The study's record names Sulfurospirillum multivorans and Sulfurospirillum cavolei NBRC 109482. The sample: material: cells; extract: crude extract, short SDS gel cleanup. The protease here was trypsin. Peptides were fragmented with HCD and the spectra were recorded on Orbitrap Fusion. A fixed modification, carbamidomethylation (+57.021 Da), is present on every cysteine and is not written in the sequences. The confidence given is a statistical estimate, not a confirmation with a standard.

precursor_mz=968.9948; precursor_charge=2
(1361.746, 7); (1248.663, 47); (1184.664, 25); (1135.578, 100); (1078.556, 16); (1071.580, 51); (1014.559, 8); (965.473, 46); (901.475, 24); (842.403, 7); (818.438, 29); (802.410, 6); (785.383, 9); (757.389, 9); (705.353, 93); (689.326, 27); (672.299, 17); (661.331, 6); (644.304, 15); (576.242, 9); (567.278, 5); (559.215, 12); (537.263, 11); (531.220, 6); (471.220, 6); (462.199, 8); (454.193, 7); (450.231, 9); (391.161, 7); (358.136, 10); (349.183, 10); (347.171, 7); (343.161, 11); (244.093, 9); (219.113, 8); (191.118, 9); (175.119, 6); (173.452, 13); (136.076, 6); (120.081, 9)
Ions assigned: 1135.578 (y11) | 705.353 (y7) | 1071.580 (y11-CH4SO) | 1248.663 (y12) | 965.473 (y9) | 818.438 (y8) | 689.326 (b6) | 1184.664 (y12-CH4SO) | 901.475 (y9-CH4SO) | 672.299 (b6-NH3) | 1078.556 (y10) | 559.215 (b5-NH3) | 343.161 (internal DNL) | 537.263 (y5) | 349.183 (y3) | 358.136 (internal QDN) | 120.081 (imm F) | 785.383 (b7-NH3) | 576.242 (b5) | 244.093 (internal QD) | 191.118 (a2) | 450.231 (y4) | 1014.559 (y10-CH4SO) | 219.113 (b2) | 462.199 (b4) | 347.171 (b3) | 842.403 (b8-NH3) | 1361.746 (y13) | 391.161 (internal FQD) | 175.119 (y1) | 661.331 (a6) | 802.410 (b7) | 471.220 (internal QDNL)
Ranking:
* AFQDNLLGIM[Oxidation]LPASTSSR: confident, 99%
Modifications: oxidation on M10 | Elemental formula: C83H137N23O28S | Monoisotopic mass: 1935.9724 Da | Precursor mass error: +1.4 ppm | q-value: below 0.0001 | From protein: NH(3)-dependent NAD(+) synthetase (nadE, A0AA86AMJ9) | Measured neutral mass: 1935.975 Da